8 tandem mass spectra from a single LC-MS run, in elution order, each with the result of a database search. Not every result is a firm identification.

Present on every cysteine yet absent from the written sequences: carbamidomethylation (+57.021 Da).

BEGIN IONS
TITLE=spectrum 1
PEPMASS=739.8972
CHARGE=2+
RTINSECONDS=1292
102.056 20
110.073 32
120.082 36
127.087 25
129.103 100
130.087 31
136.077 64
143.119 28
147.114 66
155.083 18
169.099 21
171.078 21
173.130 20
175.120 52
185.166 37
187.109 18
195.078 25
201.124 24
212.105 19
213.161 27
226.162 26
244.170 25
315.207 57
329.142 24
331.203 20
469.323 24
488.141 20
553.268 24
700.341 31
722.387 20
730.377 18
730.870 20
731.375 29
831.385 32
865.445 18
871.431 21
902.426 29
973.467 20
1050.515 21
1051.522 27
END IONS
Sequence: VSLQWGHQEVPAK
Confidence: fair, 75%
Matched peaks:
- y1-H2O+, 129.103
- y1+, 147.114
- y3+, 315.207
- imm H, 110.073
- y1-NH3+, 130.087
- precursor-NH3++, 731.375
- y9+, 1051.522
- y2-NH3+, 201.124
- b2-H2O+, 169.099
- imm E, 102.056
- y8+, 865.445
- b2+, 187.109

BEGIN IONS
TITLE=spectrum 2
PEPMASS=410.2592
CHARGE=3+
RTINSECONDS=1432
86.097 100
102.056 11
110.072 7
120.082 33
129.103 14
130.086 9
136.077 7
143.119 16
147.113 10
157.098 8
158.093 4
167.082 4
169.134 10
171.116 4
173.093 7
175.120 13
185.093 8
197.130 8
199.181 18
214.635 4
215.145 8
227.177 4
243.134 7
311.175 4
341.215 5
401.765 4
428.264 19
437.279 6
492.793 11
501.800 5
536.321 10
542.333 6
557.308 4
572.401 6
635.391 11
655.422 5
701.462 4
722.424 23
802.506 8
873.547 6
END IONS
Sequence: LLEATELK(me)GIK
Confidence: fair, 65%
Other contenders: LLEATE(me)LKGIK, speculative, 20%
Matched peaks (first sequence):
- imm L/I, 86.097
- y8-H2O++, 428.264
- a2+, 199.181
- int. GI-CO, 143.119
- y1-H2O+, 129.103
- y9-H2O++, 492.793
- imm E, 102.056
- y1+, 147.113
- y1-NH3+, 130.086
- y7+, 802.506
- int. LE, 243.134
- int. AT, 173.093
- y8++, 437.279
- y8+, 873.547
- y9++, 501.800
- b2+, 227.177
- int. GI, 171.116
- y6+, 701.462
- y7++, 401.765

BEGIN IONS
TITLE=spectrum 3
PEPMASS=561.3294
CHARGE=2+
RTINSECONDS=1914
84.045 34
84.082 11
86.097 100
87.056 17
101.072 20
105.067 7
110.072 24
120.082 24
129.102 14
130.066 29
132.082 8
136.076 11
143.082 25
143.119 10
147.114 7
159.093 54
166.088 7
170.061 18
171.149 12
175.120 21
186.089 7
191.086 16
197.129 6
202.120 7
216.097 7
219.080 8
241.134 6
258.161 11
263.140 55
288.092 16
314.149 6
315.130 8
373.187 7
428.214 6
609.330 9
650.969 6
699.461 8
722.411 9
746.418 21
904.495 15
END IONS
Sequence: unidentified

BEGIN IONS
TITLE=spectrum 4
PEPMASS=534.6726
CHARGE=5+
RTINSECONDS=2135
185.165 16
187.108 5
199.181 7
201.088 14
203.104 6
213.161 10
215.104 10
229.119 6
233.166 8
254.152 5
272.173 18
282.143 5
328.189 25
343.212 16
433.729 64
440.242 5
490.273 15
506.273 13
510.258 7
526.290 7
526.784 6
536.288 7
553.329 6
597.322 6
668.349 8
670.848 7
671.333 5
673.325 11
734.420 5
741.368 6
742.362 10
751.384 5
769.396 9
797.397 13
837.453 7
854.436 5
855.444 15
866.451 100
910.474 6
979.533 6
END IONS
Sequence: LGISN(deam)HTHVVVYDGEHLGSFYAPR
Confidence: tentative, 45%
Matched peaks:
- y2+, 272.173
- y3+, 343.212
- y7+, 797.397
- y4+, 506.273
- y8+, 910.474

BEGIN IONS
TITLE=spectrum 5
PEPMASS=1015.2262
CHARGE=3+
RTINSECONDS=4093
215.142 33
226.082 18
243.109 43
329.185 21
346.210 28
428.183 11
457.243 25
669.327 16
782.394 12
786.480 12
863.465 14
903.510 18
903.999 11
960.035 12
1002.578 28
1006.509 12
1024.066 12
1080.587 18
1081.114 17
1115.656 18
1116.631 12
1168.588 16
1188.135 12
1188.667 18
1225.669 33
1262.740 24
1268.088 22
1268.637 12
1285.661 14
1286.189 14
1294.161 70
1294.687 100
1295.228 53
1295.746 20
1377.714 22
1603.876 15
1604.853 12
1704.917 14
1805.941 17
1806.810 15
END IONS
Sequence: TLNQPDSQLQLTTGNGLFLSEGLK(me)LVDK
Confidence: speculative, 20%
Other contenders: TLNQPDSQLQLTTGNGLFLSE(me)GLKLVDK, speculative, 5%; TLNQPDSQLQLTTGNGLFLSEGLKLVD(me)K, speculative, 5%
Matched peaks (first sequence):
- b2+, 215.142
- y9+, 1002.578
- b4+, 457.243
- y11+, 1262.740
- b3+, 329.185
- y17++, 903.510
- y10+, 1115.656
- b6+, 669.327
- y15+, 1603.876
- b24++, 1285.661
- y19++, 1024.066
- y18++, 960.035

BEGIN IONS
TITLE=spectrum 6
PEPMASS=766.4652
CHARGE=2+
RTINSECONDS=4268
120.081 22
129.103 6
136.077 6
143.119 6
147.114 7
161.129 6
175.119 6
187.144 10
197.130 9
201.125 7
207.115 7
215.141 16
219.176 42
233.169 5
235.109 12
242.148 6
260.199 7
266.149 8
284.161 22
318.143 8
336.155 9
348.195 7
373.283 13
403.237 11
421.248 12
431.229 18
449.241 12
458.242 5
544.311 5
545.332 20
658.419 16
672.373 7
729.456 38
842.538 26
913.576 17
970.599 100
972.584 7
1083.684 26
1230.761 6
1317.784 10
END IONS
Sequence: no reliable match

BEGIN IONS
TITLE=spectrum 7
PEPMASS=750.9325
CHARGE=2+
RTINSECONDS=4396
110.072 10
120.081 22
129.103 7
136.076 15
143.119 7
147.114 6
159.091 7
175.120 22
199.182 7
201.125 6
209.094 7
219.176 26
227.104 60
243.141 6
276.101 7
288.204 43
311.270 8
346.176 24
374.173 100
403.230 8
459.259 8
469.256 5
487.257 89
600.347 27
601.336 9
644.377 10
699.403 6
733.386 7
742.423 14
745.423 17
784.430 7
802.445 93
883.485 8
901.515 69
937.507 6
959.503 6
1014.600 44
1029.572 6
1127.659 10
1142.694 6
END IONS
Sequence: (fo)-TPFLLVGTQIDLR
Confidence: good, 90%
Matched peaks:
- b3+, 374.173
- y7+, 802.445
- b4+, 487.257
- y8+, 901.515
- b2+, 227.104
- y9+, 1014.600
- y2+, 288.204
- b5+, 600.347
- a3+, 346.176
- y1+, 175.120
- imm F, 120.081
- y6+, 745.423
- precursor-NH3++, 742.423
- y5+, 644.377
- a4+, 459.259
- y3+, 403.230
- b2-H2O+, 209.094
- y7-H2O+, 784.430
- b6+, 699.403

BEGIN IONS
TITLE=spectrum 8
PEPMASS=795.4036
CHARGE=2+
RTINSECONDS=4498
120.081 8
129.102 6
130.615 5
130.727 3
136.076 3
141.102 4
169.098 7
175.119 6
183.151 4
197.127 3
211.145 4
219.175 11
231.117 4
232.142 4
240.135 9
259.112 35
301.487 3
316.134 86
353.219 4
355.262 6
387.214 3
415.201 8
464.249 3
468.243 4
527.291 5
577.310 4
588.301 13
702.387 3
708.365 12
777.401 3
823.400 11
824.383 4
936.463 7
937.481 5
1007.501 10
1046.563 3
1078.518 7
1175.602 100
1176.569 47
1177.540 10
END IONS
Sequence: (fo)-MVGVPAALDMMLTGR
Confidence: good, 85%
Matched peaks:
- y11+, 1175.602
- b3+, 316.134
- b2+, 259.112
- y11++, 588.301
- y6+, 708.365
- y9+, 1007.501
- int. PAA, 240.135
- b4+, 415.201
- int. PA, 169.098
- y8+, 936.463
- y1+, 175.119
- int. PA-CO, 141.102
- a2+, 231.117
- int. PAALD, 468.243
- y5+, 577.310
- int. VGVP, 353.219
- y2+, 232.142
- int. VP, 197.127

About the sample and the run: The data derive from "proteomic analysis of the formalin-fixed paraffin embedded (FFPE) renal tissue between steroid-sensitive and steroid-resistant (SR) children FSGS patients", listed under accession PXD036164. Species sampled: Homo sapiens. Experimental condition: material: kidney biopsy, formalin-fixed paraffin-embedded; clinical group: focal segmental glomerulosclerosis (children). The digestion used trypsin. Fragment spectra were generated by HCD and measured on Q Exactive HF.